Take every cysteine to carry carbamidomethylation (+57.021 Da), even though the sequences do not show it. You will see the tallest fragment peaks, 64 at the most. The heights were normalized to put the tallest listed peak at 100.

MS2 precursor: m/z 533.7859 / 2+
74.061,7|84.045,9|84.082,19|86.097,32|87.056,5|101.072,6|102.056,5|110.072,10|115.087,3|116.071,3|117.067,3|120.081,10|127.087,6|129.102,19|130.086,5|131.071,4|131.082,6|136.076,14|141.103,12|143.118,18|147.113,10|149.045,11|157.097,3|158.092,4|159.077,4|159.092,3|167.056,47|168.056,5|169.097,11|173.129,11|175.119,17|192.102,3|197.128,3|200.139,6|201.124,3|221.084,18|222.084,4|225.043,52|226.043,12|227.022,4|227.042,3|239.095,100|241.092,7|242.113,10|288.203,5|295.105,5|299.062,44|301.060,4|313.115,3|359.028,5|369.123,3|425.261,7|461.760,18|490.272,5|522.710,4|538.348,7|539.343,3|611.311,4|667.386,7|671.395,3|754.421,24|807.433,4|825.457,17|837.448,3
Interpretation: SGPASELHIR
Estimated confidence: 0.99
Mods: none | Error: +0.5 ppm | Matched intensity: 25% | Cleavages seen: 9 of 9 | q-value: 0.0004 | Source protein: Meiosis-specific coiled-coil domain-containing protein MEIOC (Meioc, A2AG06) | Protein positions: 758-767 | Neutral mass: 1065.557 Da | Order not fixed by the main ion series: none
Peak annotations:
86.097,imm(L/I)
754.421,y6
461.760,y8++
175.119,y1
825.457,y7
242.113,b3
110.072,imm(H)
84.045,imm(E-H2O)
667.386,y5
425.261,y3
538.348,y4
102.056,imm(E)
490.272,y9++
288.203,y2
158.092,y1-NH3
117.067,a2

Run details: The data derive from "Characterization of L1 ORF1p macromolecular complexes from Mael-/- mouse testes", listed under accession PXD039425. The origin of the sample is Mus musculus. Sample conditions: strain: C57BL/6; material: testis extract; genotype: Mael knockout; time: 3 months of age; treatment: anti-ORF1p immunoprecipitation; extract: 300 mM KCl wash; rnase treatment: none. For digestion, trypsin was used. For these measurements the instrument was Q Exactive and fragmentation was done by HCD.